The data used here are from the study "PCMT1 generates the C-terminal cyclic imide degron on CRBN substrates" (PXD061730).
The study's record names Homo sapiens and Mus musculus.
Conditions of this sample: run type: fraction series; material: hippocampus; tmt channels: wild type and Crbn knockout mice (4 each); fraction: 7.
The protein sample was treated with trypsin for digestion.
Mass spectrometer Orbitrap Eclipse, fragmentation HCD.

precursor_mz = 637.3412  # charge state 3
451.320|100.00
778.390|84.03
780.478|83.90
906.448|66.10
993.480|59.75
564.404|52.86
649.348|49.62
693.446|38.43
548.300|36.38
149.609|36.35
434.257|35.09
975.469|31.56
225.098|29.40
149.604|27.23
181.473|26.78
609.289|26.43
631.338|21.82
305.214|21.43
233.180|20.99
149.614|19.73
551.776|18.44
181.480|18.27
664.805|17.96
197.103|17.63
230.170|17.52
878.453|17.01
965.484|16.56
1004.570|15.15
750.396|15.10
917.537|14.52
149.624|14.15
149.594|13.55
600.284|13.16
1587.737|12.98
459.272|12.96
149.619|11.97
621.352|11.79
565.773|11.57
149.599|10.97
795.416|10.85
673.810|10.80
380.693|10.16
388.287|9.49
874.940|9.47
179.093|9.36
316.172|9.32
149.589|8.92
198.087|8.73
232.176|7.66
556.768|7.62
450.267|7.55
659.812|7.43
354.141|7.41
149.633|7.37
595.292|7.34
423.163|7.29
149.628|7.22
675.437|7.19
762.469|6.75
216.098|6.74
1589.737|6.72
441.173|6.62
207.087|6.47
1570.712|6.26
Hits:
- [TMTpro]-ENTEQSHSEIK[TMTpro] (very high, 99%)
Modified residues: a TMTpro tag on the N-terminus and a TMTpro tag on K11
Intensity explained: 72%
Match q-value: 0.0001
Source protein: Rho GTPase-activating protein 21 (Arhgap21, Q6DFV3)
Stretches of unproven order: none
Marked peaks: int SH-CO at 197.103; int NT-H2O at 198.087; int SH-H2O at 207.087; int NT at 216.098; int SH at 225.098; tag ion at 305.214; int HSE at 354.141; b1 at 434.257; int SHSE at 441.173; y5-H2O++ at 450.267; y1 at 451.320; y5++ at 459.272; b2 at 548.300; b7-H2O++ at 556.768; y2 at 564.404; b7++ at 565.773; b8-H2O++ at 600.284; b8++ at 609.289; a3 at 621.352; y8++ at 631.338; b3 at 649.348; b9-H2O++ at 664.805; b9++ at 673.810; y3-H2O at 675.437; y3 at 693.446; a4 at 750.396; y4-H2O at 762.469; b4 at 778.390; y4 at 780.478; a5 at 878.453; b5 at 906.448; y5 at 917.537; a6 at 965.484; b6-H2O at 975.469; b6 at 993.480; y6 at 1004.570